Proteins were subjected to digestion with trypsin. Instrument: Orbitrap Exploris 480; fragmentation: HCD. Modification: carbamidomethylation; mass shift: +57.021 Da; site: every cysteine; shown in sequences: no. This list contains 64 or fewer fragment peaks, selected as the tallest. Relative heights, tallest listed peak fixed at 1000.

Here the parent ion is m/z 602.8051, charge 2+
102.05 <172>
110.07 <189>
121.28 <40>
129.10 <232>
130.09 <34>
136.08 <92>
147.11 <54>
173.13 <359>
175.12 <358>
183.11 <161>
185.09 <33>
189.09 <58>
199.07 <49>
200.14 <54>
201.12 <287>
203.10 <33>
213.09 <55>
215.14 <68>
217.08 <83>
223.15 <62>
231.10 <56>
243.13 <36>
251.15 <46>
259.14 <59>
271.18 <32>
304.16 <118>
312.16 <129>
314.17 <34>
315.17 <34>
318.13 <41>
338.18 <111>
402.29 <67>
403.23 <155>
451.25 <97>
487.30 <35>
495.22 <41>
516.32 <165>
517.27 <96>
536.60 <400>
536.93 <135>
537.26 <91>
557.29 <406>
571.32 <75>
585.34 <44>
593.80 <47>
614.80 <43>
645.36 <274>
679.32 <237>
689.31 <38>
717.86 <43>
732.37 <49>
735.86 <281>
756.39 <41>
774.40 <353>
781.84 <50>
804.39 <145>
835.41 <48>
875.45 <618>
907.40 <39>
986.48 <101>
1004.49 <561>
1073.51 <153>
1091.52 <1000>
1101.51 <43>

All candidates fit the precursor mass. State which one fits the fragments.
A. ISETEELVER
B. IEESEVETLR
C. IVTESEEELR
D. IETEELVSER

ISETEELVER, choice A. For the b and y ions, the match counts are 10 for A, 3 for B, 2 for C and 5 for D.

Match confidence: high
Interpreted peaks:
imm E: 102.05
a2: 173.13
y1: 175.12
b2-H2O: 183.11
int(SE-CO): 189.09
int(SE-H2O): 199.07
b2: 201.12
int(ET-CO): 203.10
int(ET-H2O): 213.09
int(EL-CO): 215.14
int(SE): 217.08
int(ET): 231.10
int(EL): 243.13
y2: 304.16
b3-H2O: 312.16
int(SET): 318.13
y3: 403.23
y4: 516.32
y9-H2O++: 537.26
precursor-H2O++: 593.80
y5: 645.36
y6-H2O: 756.39
y6: 774.40
y7: 875.45
y8-H2O: 986.48
y8: 1004.49
y9-H2O: 1073.51
y9: 1091.52